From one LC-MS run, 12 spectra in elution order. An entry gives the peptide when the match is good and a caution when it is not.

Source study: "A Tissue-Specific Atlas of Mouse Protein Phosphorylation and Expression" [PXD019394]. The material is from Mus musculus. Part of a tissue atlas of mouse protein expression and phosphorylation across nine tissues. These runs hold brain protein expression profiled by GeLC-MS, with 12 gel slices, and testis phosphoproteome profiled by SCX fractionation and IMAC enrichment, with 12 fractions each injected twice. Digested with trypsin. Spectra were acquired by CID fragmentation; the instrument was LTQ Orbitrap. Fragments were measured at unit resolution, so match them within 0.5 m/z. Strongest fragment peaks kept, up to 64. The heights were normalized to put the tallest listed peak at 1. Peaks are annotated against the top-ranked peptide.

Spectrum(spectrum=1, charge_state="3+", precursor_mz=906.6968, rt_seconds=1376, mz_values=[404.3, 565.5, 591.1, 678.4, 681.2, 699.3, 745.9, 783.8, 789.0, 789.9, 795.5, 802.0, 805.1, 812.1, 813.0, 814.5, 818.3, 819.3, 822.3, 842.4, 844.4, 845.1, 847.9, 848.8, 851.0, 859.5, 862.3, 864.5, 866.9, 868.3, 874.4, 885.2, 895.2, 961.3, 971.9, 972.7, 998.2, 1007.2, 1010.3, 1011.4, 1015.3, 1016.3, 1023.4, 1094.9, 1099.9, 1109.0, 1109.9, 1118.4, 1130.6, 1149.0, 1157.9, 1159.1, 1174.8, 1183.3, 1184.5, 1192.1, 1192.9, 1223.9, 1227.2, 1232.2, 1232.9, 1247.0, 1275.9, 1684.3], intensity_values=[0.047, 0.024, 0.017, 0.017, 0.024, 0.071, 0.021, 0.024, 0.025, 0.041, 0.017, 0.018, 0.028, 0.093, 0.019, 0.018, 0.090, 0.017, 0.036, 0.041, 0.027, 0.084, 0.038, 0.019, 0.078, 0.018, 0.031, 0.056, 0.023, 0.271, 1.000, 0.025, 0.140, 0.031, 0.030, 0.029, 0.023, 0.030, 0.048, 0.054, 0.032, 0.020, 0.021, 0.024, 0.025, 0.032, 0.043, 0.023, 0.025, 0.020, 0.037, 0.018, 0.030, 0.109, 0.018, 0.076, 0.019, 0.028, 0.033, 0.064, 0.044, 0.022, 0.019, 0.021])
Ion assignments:
404.3  y3
678.4  b8-H3PO4
681.2  y6-H2O
699.3  y6
818.3  y23-H3PO4^3
845.1  y23-H2O^3 or y23-NH3^3
868.3  y24-H2O^3
874.4  precursor-H3PO4^3
961.3  b19-H3PO4^2
971.9  y17^2
1010.3  b19^2
1109.0  b22-H3PO4^2
1183.3  y22-H2O^2 or y22-NH3^2
1192.1  y22^2
Possible sequences:
1. PAS[+79.9663]PGAQSPKDDNEDNSNDGTHPC[+57.0215]K [possible]
2. PASPGAQS[+79.9663]PKDDNEDNSNDGTHPC[+57.0215]K [possible]
Too few site-determining ions to place the modification firmly.
Taxon: Mus musculus; Precursor neutral mass: 2717.069 Da

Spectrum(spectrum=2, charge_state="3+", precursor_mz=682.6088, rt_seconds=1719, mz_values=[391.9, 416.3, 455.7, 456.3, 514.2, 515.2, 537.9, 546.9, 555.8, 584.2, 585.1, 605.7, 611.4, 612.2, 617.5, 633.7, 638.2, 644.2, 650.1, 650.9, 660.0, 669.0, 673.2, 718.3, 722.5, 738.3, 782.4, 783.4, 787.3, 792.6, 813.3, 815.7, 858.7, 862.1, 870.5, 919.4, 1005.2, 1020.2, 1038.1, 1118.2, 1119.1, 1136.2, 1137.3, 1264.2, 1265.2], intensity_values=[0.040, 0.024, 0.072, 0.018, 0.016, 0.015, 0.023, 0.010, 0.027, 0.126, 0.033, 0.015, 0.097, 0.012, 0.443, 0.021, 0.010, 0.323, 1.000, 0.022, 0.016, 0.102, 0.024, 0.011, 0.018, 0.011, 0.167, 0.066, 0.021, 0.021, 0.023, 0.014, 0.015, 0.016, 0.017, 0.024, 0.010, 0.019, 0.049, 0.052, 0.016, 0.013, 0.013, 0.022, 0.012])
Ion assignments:
391.9  y8^2
416.3  y4
555.8  y11^2
584.2  y6
585.1  y6 M+1
611.4  y12-H2O^2
650.1  precursor-H3PO4^3
669.0  y13^2
782.4  y8
783.4  y8 M+1
919.4  y16^2
1038.1  b9-H3PO4
1118.2  b9-H2O
1119.1  b9-H2O M+1
1264.2  b10
1265.2  b10 M+1
Possible sequences:
1. HAS[+79.9663]S[+79.9663]S[+79.9663]PESLKPTPAPGSR [likely]
2. HAS[+79.9663]SS[+79.9663]PES[+79.9663]LKPTPAPGSR [unlikely]
Too few site-determining ions to place the modification firmly.
Taxon: Mus musculus; Precursor neutral mass: 2044.805 Da

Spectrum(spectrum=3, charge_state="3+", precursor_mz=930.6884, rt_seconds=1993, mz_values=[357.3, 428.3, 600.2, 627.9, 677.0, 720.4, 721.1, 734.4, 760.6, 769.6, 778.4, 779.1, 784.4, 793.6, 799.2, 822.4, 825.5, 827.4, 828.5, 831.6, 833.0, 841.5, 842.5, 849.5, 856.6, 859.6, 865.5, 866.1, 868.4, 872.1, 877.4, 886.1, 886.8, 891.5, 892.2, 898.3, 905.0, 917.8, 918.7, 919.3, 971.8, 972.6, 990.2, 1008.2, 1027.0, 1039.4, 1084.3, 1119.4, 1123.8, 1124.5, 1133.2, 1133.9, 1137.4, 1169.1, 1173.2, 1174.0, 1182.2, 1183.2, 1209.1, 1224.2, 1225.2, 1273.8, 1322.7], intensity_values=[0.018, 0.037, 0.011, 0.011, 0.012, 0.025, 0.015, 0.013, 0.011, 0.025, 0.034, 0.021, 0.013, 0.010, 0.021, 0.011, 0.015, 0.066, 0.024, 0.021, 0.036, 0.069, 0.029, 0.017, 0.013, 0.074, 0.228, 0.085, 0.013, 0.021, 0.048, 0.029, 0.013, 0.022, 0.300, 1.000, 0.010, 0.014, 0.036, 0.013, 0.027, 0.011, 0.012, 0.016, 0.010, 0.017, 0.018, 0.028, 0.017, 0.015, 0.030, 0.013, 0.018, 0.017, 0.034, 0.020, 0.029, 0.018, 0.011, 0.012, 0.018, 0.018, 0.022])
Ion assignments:
428.3  y4
720.4  b6
778.4  b14-H3PO4^2
827.4  b14^2
841.5  y9
842.5  y9 M+1
866.1  b8-H3PO4
892.2  b15^2
898.3  precursor-H3PO4^3
971.8  y18^2
1133.2  b21-H3PO4^2
1182.2  b21^2
1322.7  b24^2
Possible sequences:
1. LS[+79.9663]KSGS[+79.9663]EDEMKDADES[+79.9663]PGSGDAPLK [unlikely]
2. LS[+79.9663]KS[+79.9663]GSEDEMKDADES[+79.9663]PGSGDAPLK [unlikely]
3. LSKS[+79.9663]GS[+79.9663]EDEMKDADES[+79.9663]PGSGDAPLK [unlikely]
Too few site-determining ions to place the modification firmly.
Taxon: Mus musculus; Precursor neutral mass: 2789.043 Da

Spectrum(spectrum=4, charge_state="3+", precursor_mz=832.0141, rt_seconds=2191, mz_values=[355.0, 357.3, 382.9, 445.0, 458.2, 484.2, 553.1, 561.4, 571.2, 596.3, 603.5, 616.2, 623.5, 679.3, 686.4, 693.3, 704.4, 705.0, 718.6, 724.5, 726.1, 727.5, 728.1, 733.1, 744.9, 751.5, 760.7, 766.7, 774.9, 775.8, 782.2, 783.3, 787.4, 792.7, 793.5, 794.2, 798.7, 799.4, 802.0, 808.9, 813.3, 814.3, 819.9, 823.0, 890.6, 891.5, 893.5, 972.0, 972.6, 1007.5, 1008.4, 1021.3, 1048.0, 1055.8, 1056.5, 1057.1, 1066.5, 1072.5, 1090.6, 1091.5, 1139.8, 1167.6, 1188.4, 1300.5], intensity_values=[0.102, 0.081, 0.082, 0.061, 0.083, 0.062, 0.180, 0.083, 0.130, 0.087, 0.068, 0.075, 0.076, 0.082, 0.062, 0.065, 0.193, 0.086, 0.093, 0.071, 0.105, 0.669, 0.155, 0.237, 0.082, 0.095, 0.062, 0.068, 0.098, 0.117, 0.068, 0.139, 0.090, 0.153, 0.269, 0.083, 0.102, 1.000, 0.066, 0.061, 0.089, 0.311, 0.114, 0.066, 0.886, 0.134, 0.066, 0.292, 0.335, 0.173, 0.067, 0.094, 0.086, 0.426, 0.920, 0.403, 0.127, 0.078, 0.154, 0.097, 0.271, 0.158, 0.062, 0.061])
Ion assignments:
355.0  a3
382.9  b3
596.3  y12^2
616.2  b6-H3PO4
686.4  y7-H2O
704.4  y7
727.5  y22-H3PO4^3
733.1  y15^2
744.9  b14^2
782.2  b16-H3PO4^2
783.3  b7-H2O
793.5  b15-H2O^2
799.4  precursor-H3PO4^3
890.6  y9 or y18^2
972.0  y19^2
1007.5  y20^2
1056.5  y21^2
1090.6  y22-H3PO4^2
1139.8  y22^2
Possible sequences:
1. TNS[+79.9663]PAYSDISDAGEDGEGKVDSAK at M+1 [probable]
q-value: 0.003; Precursor neutral mass: 2493.020 Da (M+1 peak); Residues the ladder does not order: T1-N2, Y6-I9, S10-A12, G13-E14, D15-E17, G18-K24

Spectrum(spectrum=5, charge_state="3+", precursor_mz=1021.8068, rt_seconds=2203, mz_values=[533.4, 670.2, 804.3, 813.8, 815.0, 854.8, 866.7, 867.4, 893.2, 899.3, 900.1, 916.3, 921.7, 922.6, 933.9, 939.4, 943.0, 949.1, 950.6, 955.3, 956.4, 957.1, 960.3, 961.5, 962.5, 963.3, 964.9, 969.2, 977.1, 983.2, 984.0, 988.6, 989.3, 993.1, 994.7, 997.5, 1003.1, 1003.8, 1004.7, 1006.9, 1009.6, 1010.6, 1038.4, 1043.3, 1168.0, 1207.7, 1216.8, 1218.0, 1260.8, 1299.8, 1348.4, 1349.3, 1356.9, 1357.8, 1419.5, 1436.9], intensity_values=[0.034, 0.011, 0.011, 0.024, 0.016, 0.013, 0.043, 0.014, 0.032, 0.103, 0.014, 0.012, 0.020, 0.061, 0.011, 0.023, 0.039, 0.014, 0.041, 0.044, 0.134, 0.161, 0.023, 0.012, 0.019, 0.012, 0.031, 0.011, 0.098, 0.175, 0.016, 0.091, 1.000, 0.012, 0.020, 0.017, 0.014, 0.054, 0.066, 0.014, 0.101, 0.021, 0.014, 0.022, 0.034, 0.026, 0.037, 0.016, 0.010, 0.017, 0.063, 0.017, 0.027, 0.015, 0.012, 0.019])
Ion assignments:
533.4  y5
813.8  y15^2
899.3  y26^3
939.4  b9-H3PO4
960.3  y8
989.3  precursor-H3PO4^3
1004.7  y20-H2O^2
1009.6  a9
1216.8  b24-H3PO4^2
Possible sequences:
1. TVS[+79.9663]PSTIRDGPSSAPATPTKAPYS[+79.9663]PTTSK at M+1 [possible]
2. T[+79.9663]VSPSTIRDGPSSAPATPTKAPYS[+79.9663]PTTSK at M+1 [unlikely]
3. TVSPSTIRDGPS[+79.9663]SAPATPTKAPYS[+79.9663]PTTSK at M+1 [unlikely]
Too few site-determining ions to place the modification firmly.
Precursor neutral mass: 3062.399 Da (M+1 peak)

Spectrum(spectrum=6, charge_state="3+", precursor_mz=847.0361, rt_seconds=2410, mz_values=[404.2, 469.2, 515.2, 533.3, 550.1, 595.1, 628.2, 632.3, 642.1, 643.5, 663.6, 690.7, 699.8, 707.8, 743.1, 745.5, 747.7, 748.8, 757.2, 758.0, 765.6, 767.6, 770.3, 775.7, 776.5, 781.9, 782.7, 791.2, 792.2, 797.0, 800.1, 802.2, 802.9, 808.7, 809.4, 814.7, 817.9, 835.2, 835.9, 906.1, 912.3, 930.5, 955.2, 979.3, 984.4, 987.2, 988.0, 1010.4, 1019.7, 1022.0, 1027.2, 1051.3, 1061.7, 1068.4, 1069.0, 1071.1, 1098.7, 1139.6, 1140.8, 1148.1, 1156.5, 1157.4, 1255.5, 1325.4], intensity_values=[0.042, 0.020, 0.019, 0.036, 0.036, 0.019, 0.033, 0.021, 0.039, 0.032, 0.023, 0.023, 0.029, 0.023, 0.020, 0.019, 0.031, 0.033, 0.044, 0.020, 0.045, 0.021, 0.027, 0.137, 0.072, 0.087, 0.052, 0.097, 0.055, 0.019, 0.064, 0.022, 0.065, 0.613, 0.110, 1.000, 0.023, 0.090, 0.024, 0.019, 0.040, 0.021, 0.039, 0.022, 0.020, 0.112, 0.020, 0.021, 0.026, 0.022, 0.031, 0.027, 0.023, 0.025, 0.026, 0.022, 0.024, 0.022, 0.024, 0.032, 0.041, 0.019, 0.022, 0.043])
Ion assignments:
404.2  y3
469.2  b5-H3PO4
533.3  y4
632.3  y5
699.8  b13^2
707.8  b14-H3PO4^2
781.9  y14-H2O^2
791.2  y14^2
814.7  precursor-H3PO4^3
912.3  y7
987.2  y17^2
1019.7  b19-H3PO4^2
1027.2  y8
1068.4  b19^2
1325.4  y11
Possible sequences:
1. VKATS[+79.9663]PKS[+79.9663]PSAALNDS[+79.9663]LVEC[+57.0215]PK [likely]
2. VKATS[+79.9663]PKSPS[+79.9663]AALNDS[+79.9663]LVEC[+57.0215]PK [unlikely]
3. VKAT[+79.9663]SPKS[+79.9663]PSAALNDS[+79.9663]LVEC[+57.0215]PK [unlikely]
Too few site-determining ions to place the modification firmly.
Taxon: Mus musculus; Precursor neutral mass: 2538.086 Da

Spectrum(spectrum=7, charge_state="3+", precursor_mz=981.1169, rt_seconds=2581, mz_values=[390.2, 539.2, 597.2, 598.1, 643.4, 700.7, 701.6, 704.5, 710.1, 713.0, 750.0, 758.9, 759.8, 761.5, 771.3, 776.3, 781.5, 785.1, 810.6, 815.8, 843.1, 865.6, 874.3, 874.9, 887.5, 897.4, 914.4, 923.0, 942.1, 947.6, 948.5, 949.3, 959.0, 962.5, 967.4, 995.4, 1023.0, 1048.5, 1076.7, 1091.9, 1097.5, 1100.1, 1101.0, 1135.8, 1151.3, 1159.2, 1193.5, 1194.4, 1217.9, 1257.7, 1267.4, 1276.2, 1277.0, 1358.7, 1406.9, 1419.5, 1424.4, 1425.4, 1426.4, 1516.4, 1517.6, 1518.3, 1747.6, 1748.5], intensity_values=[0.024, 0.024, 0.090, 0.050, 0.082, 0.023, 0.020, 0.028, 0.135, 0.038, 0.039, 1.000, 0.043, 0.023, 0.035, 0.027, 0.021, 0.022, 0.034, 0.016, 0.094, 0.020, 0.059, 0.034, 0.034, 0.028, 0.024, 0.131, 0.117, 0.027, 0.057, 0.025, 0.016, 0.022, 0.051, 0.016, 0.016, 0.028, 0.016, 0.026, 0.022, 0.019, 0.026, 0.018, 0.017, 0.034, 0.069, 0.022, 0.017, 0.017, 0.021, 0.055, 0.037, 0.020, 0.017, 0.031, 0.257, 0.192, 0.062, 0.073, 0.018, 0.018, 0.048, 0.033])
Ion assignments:
390.2  y3
597.2  y11^2
643.4  y6
710.1  y14-H3PO4^2 or y13^2
713.0  b13^2
758.9  y14^2
761.5  b14^2
771.3  b7
843.1  y16^2
897.4  y8
923.0  y17^2 or b17^2
967.4  b9
1101.0  b21-H3PO4^2
1159.2  y21^2
1193.5  y11
1194.4  y11 M+1
1276.2  b24^2
1419.5  y13
1424.4  b13
1425.4  b13 M+1
1747.6  b16
1748.5  b16 M+1
Possible sequences:
1. ANTLSHFPVEC[+57.0215]PAPPEPAQSS[+79.9663]PGVSQR at M+1 [likely]
2. ANTLSHFPVEC[+57.0215]PAPPEPAQS[+79.9663]SPGVSQR at M+1 [unlikely]
3. AN[+0.9840]TLSHFPVEC[+57.0215]PAPPEPAQSS[+79.9663]PGVSQR [unlikely]
Taxon: Mus musculus; Precursor neutral mass: 2940.329 Da (M+1 peak)

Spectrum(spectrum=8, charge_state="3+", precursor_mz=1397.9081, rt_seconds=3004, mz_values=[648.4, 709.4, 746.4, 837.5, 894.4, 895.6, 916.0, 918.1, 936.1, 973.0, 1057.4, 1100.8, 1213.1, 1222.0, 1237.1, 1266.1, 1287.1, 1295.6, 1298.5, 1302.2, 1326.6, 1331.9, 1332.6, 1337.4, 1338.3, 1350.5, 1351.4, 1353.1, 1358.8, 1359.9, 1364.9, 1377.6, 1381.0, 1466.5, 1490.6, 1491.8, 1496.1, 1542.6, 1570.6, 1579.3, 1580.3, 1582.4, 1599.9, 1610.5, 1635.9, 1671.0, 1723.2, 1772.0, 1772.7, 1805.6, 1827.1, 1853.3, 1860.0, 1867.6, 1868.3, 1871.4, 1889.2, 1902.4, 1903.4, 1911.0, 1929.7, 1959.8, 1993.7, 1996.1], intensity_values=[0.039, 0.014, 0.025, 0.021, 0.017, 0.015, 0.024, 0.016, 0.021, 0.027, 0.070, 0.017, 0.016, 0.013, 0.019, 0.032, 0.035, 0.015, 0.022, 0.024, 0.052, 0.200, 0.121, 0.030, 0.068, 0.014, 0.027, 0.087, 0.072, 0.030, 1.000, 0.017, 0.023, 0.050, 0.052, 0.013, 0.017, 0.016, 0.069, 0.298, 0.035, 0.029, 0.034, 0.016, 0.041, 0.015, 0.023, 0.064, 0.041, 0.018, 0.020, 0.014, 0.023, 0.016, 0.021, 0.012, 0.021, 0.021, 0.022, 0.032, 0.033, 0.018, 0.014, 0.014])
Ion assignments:
648.4  y5
973.0  y17^2
1332.6  y11
1364.9  precursor-H3PO4^3
1381.0  b26-H3PO4^2
1466.5  y26^2
1490.6  y13
1579.3  y28^2
1599.9  b30-H3PO4^2
1635.9  y29^2
1723.2  b32-H3PO4^2
1772.0  b32^2
1911.0  b35-H3PO4^2
Possible sequences:
1. AQSAS[+79.9663]VES[+79.9663]IPEVLEEC[+57.0215]TSPADHSDSASVHDMDYVNPR at M+2 [likely]
2. AQS[+79.9663]ASVES[+79.9663]IPEVLEEC[+57.0215]TSPADHSDSASVHDMDYVNPR at M+2 [unlikely]
3. AQS[+79.9663]AS[+79.9663]VESIPEVLEEC[+57.0215]TSPADHSDSASVHDMDYVNPR at M+2 [unlikely]
Too few site-determining ions to place the modification firmly.
Taxon: Mus musculus; Precursor neutral mass: 4190.702 Da (M+2 peak)

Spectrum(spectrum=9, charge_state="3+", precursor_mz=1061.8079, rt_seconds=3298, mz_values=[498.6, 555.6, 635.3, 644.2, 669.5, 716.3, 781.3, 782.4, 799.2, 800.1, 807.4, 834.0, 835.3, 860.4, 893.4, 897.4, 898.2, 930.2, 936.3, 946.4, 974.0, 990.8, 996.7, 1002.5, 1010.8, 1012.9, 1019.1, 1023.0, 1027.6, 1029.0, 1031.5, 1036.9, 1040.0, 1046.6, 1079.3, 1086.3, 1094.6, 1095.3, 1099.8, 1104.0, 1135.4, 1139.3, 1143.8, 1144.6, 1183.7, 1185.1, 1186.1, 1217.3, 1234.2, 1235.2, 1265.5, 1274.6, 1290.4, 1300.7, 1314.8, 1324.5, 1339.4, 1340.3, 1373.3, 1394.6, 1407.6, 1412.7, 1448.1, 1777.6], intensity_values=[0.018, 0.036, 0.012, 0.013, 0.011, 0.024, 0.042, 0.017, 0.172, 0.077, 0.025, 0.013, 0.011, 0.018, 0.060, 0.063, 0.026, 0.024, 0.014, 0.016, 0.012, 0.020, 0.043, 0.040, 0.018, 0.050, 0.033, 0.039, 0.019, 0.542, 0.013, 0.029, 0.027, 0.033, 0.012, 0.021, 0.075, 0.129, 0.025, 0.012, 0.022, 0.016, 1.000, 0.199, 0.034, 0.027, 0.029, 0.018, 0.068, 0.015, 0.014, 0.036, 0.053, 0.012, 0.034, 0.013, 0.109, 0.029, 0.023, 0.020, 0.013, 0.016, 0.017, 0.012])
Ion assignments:
555.6  y5
716.3  b6
799.2  b7-H3PO4
800.1  b7-H3PO4 M+1
807.4  y7
893.4  y23^3
897.4  b7
898.2  b7 M+1
1002.5  b17-H2O^2
1029.0  precursor-H3PO4^3
1086.3  y19-H2O^2
1094.6  y20-H3PO4^2
1095.3  y19^2
1143.8  y20^2
1185.1  y21-H3PO4^2
1234.2  y21^2
1339.4  y23^2
Possible sequences:
1. SC[+57.0215]EEPLT[+79.9663]PPPHS[+79.9663]PTSMLQLIHDPVSPR at M+1 [likely]
2. SC[+57.0215]EEPLT[+79.9663]PPPHSPTS[+79.9663]MLQLIHDPVSPR at M+1 [unlikely]
3. SC[+57.0215]EEPLT[+79.9663]PPPHSPTSMLQLIHDPVS[+79.9663]PR at M+1 [unlikely]
Too few site-determining ions to place the modification firmly.
Taxon: Mus musculus; Precursor neutral mass: 3182.402 Da (M+1 peak)

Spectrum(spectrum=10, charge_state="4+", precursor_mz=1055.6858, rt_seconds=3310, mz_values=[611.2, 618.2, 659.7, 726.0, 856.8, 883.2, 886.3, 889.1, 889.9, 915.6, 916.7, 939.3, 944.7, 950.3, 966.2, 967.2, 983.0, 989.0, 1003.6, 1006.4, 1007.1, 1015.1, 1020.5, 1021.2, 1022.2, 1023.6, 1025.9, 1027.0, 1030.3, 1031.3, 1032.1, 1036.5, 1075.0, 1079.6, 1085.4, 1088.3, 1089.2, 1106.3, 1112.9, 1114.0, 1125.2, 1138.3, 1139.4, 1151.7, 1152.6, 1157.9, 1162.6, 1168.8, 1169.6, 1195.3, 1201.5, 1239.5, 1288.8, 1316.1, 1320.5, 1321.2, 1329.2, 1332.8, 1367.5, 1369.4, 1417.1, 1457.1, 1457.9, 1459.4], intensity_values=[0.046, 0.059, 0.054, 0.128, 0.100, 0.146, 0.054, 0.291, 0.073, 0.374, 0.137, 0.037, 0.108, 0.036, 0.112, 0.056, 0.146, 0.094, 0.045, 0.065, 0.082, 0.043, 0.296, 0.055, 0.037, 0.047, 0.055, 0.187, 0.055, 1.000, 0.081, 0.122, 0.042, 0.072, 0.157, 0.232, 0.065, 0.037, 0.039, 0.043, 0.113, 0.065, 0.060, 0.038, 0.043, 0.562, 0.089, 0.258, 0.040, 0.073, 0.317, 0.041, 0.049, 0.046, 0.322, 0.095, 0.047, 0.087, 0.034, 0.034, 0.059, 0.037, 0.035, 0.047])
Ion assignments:
618.2  b5
726.0  y19^3
856.8  y22^3
889.1  y23^3
915.6  y16^2
944.7  y24^3
966.2  b8
967.2  b8 M+1
983.0  y25^3
989.0  y17^2
1031.3  precursor-H3PO4^4
1036.5  y26^3
1085.4  y27^3 or a9
1088.3  y19^2
1157.9  y29^3
1162.6  y20-H2O^2
1201.5  y30^3
1320.5  y33^3
1332.8  y23^2
Possible sequences:
1. IFDEIMGC[+57.0215]FC[+57.0215]DS[+79.9663]PPQS[+79.9663]PTFPESGHTSLYDEDKVPR at M+1 [probable]
2. IFDEIMGC[+57.0215]FC[+57.0215]DS[+79.9663]PPQSPT[+79.9663]FPESGHTSLYDEDKVPR at M+1 [unlikely]
Too few site-determining ions to place the modification firmly.
Taxon: Mus musculus; Precursor neutral mass: 4218.714 Da (M+1 peak); Residues the ladder does not order: I1-F2, D3-I5, G7-C8, P14-S16, P17-T18, P20-R35

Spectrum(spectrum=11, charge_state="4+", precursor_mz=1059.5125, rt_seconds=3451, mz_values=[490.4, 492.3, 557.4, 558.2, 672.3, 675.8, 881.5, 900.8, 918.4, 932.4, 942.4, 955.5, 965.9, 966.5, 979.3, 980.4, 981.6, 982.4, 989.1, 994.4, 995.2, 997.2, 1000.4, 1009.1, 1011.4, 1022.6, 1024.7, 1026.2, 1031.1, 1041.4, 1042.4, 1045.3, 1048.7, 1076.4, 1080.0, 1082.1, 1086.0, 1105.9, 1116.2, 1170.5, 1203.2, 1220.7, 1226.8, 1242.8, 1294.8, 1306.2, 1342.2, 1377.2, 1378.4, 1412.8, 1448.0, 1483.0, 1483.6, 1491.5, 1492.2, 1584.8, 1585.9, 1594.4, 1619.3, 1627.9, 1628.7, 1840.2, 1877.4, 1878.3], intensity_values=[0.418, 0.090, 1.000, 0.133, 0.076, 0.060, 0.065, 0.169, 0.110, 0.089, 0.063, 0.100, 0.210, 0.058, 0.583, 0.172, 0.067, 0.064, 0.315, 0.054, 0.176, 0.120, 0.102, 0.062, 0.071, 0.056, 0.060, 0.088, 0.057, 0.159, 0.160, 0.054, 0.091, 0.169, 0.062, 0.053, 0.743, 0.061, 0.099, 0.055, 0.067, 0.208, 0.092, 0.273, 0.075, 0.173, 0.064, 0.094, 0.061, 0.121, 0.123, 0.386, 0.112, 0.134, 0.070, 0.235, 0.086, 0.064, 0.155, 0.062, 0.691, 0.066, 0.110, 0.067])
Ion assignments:
490.4  y9^2
492.3  b4
557.4  y5
558.2  y5 M+1
672.3  y6
881.5  y26^3
979.3  y9
980.4  y9 M+1
1022.6  y20^2
1048.7  y30^3 or y10-H2O
1080.0  y21^2
1306.2  b23^2
1377.2  b25^2
1412.8  b26^2
1448.0  b27^2
1483.0  b28-H2O^2
1491.5  b28^2
1584.8  b29^2
1619.3  b30-H2O^2
1628.7  b30^2
Possible sequences:
1. YSLQPWQSTPFEQVSVTPDHDPAAAAASWSPPIDPPTSR at M+1 [probable]
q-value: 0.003; Taxon: Mus musculus; Precursor neutral mass: 4234.021 Da (M+1 peak); Residues the ladder does not order: Y1-Q4, P5-Q13, V14-P18, H20-A23, P31-I33, P35-R39

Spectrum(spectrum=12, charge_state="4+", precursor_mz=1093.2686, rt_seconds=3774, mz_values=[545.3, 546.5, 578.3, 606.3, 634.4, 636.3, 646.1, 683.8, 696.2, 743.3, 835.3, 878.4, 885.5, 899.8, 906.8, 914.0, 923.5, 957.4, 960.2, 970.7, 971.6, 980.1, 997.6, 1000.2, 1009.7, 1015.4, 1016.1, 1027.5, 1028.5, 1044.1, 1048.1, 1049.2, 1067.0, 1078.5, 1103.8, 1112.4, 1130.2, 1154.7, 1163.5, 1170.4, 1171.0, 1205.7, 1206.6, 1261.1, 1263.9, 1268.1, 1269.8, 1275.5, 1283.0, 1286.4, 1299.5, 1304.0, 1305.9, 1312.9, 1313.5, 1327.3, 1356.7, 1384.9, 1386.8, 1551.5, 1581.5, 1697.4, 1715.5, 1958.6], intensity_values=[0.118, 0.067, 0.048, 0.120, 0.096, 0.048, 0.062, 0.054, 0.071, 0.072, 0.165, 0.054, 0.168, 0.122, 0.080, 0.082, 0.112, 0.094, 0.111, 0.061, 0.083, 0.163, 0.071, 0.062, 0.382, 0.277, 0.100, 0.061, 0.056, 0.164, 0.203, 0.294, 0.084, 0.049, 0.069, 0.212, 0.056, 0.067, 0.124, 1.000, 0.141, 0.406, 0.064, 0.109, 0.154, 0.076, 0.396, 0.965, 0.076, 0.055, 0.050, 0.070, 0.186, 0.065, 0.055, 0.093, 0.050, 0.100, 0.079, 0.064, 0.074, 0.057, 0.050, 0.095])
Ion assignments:
545.3  b5
885.5  y23^3
899.8  y15^2
923.5  y24^3
957.4  y25^3
970.7  b10
980.1  b19^2
1015.4  b20^2
1048.1  y18^2
1154.7  b12
1170.4  y20^2
1205.7  y21^2
1269.8  y22^2 or b13
1275.5  y35^3
1286.4  b25^2
1312.9  b26-H2O^2
1327.3  y23^2
1384.9  y24^2 or b14
Possible sequences:
1. VLGFQPGPSSALDDDTDDQADEPLSAAEFLHLQDILQEDR at M+2 [probable]
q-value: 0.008; Taxon: Mus musculus; Precursor neutral mass: 4369.045 Da (M+2 peak); Residues the ladder does not order: V1-Q5, P6-S10, A11-L12, D18-Q19, D21-E22, P23-S25, A26-R40